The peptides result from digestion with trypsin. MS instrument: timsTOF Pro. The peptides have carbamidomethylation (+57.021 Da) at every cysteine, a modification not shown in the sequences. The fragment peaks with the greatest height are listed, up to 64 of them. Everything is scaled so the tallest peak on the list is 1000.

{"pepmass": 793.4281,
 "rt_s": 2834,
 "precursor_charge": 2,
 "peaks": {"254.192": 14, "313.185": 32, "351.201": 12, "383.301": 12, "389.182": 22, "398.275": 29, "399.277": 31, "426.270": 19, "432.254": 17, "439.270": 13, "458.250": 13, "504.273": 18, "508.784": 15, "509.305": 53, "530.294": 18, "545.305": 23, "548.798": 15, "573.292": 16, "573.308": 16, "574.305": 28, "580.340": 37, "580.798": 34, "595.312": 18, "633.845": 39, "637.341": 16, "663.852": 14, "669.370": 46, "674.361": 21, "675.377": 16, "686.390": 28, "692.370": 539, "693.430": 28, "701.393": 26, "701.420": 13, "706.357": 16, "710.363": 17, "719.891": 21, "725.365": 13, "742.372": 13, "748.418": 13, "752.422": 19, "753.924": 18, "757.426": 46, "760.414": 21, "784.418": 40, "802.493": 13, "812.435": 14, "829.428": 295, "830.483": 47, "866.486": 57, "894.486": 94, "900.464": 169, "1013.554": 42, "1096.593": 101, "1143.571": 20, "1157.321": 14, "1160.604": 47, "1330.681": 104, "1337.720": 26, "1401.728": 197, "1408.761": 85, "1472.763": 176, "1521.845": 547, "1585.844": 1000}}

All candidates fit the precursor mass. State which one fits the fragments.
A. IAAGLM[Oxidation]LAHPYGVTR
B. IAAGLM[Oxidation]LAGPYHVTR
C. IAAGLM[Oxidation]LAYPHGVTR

Option A.

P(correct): 99%
Peak labels:
1585.844 precursor
692.370 y6
829.428 y7
1401.728 y13
1472.763 y14
900.464 y8
1330.681 y12
1096.593 y10-CH4SO
894.486 b9
1408.761 y14-CH4SO
866.486 a9
509.305 b6-CH4SO
1160.604 y10
830.483 b9-CH4SO
757.426 b8
1013.554 y9
784.418 precursor-H2O^2+
580.798 y10^2+
313.185 b4
398.275 a5
686.390 b7
693.430 b8-CH4SO
1337.720 y13-CH4SO
389.182 int AGLM[Oxidation]
674.361 y6-H2O
1143.571 y10-NH3
426.270 b5
595.312 y5
432.254 y4
573.308 b6
637.341 y11^2+
548.798 y10-CH4SO^2+